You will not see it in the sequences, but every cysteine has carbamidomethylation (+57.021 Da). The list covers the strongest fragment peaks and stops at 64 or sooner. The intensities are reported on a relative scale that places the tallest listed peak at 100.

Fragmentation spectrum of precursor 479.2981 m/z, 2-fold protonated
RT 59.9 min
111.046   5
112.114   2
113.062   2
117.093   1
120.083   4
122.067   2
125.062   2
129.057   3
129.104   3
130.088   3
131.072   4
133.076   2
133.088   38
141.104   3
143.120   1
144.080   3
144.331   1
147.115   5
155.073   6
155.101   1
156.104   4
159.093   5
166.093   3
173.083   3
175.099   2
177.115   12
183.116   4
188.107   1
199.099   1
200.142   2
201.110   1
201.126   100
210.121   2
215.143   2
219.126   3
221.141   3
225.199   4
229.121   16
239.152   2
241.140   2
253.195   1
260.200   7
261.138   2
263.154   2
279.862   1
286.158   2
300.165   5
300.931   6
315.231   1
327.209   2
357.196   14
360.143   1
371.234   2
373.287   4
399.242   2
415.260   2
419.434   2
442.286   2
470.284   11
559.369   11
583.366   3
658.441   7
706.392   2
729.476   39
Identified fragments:
- 147.115: y1
- 260.200: y2
- 373.287: y3
- 559.369: y4
- 658.441: y5
- 729.476: y6
- 229.121: b2
- 129.104: y1-H2O
- 130.088: y1-NH3
- 201.126: a2
- 286.158: internal VW
- 357.196: internal AVW
- 399.242: internal VWL
- 470.284: internal IAVW
- 159.093: imm W
Possible sequences:
- DIAVWLLK	very high
Mods: none
Calculated monoisotopic mass: 956.5695 Da
Intensity explained: 58%
Cleavages seen: 6 of 7

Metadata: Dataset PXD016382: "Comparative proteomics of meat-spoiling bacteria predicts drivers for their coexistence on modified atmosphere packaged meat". Sample conditions: material: bacterial cells; medium: meat simulation medium; time: exponential growth phase. Cleavage enzyme: trypsin. The instrument in this experiment was Q Exactive HF-X; ions were fragmented by HCD.